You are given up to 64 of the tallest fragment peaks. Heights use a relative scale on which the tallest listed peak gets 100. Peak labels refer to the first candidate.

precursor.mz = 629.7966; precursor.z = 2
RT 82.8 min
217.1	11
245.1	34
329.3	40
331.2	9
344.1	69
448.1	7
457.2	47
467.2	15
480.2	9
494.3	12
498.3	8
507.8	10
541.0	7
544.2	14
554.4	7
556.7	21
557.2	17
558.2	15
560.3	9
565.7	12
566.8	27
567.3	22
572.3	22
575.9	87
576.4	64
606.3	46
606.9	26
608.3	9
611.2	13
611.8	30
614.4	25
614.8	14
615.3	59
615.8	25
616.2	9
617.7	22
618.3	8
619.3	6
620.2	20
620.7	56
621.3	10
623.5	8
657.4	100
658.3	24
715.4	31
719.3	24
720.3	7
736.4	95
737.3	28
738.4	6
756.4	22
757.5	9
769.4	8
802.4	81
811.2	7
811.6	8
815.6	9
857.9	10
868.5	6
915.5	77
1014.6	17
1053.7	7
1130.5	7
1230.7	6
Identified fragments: y3 +YER = 467.2, y4 +F = 614.4, y5 +T = 715.4, y6 +S = 802.4, y7 +L = 915.5, y8 +V = 1014.6, y8^2+ = 507.8, y9^2+ +E = 572.3, b2 +DE = 245.1, b3 +V = 344.1, b4 +L = 457.2, b5 +S = 544.2, a2 = 217.1, precursor-18^2+ = 620.7
Possible sequences: {"DEVLSTFYER": "99%"}
Modifications: none | Matched intensity: 32% | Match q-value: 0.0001 | Species: Prymnesium parvum | Neutral mass: 1257.579 Da | Stretches of unproven order: Y8-R10

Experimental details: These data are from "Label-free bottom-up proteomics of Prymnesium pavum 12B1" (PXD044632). In terms of species, the sample is from Prymnesium parvum. Experimental condition: strain: 12B1; material: lyophilized cell pellet; extract: tryptic peptides (urea/SDS lysate). Peptides were generated by digestion with trypsin. MS/MS on Orbitrap Fusion, fragmentation by CID. Fragment masses are of low resolution, good to about 0.5 m/z.